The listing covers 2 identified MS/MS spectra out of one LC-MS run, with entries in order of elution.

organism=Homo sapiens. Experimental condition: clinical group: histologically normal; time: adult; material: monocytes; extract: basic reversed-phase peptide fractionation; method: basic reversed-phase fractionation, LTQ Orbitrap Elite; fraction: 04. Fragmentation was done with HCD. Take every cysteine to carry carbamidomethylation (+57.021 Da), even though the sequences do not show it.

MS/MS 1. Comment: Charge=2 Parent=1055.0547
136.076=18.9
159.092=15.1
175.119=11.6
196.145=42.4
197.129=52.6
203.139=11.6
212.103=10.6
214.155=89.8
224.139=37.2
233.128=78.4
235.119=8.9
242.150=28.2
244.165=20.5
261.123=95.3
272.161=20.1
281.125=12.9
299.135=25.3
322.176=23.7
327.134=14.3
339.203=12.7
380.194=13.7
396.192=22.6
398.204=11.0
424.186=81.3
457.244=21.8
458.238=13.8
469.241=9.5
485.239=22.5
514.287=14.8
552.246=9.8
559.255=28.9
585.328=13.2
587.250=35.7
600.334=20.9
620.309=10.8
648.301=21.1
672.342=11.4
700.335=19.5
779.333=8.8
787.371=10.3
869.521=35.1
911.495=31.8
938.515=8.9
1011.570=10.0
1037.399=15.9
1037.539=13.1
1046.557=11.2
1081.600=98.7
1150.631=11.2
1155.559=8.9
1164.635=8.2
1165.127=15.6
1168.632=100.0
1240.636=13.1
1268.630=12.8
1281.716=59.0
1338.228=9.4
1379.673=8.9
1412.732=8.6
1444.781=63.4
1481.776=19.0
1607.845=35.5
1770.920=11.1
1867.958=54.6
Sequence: QLPYYYLSPDRIPNSVAI (prob. 99%)
Molecular formula: C99H149N23O28; Bond coverage: 10 of 17; Organism: Homo sapiens; Stretches of unproven order: Q1-L2, P9-D10, R11-I12, P13-V16, A17-I18
Peak labels: 136.076 Y immonium, 203.139 y2, 212.103 PN internal, 214.155 a2, 224.139 b2-H2O, 233.128 PY-CO internal, 242.150 b2, 261.123 PY internal, 281.125 PNS-H2O internal, 299.135 PNS internal, 322.176 b3-NH3, 327.134 YY internal, 339.203 b3, 398.204 PNSV internal, 424.186 PYY internal, 469.241 PNSVA internal, 485.239 b4-NH3, 587.250 PYYY internal, 600.334 y6, 648.301 b5-NH3, 700.335 PYYYL internal, 787.371 PYYYLS internal, 869.521 y8, 1081.600 y10, 1150.631 y11-H2O, 1168.632 y11, 1281.716 y12, 1379.673 b11-NH3, 1444.781 y13, 1607.845 y14, 1770.920 y15, 1867.958 y16

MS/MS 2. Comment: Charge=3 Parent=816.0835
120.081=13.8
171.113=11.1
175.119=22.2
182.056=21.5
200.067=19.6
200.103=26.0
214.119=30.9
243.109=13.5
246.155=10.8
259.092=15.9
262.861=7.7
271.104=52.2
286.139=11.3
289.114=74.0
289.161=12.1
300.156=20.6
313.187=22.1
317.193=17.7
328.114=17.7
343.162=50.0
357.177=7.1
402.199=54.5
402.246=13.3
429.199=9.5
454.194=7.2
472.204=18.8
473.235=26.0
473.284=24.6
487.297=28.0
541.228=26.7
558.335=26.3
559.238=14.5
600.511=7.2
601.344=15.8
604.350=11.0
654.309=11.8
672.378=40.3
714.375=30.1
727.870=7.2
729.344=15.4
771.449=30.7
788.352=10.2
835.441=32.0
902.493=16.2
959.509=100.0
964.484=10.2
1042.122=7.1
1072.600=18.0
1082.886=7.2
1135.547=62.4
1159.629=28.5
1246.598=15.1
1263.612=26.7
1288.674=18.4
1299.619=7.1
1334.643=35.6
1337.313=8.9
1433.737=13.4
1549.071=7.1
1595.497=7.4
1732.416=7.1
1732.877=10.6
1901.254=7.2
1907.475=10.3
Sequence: (+43.01)-SSAIAQLLGEVAQGNENYAGIAAR (prob. 95%)
Molecular formula: C103H168N32O37; Bond coverage: 14 of 23; Organism: Homo sapiens; Stretches of unproven order: S1-A3, Q6-L7, L8-V11, G14-N15, N17-Y18, G20-I21
Peak labels: 171.113 LG internal, 175.119 y1, 200.067 b2-H2O, 200.103 AQ internal, 246.155 y2, 271.104 b3-H2O, 286.139 GEV internal, 289.114 b3, 300.156 LGE internal, 313.187 IAQ internal, 317.193 y3, 357.177 GEVA internal, 402.199 b4, 473.235 b5, 487.297 y5, 558.335 y6, 714.375 b7, 835.441 y8, 964.484 y9, 1135.547 y11, 1263.612 y12, 1334.643 y13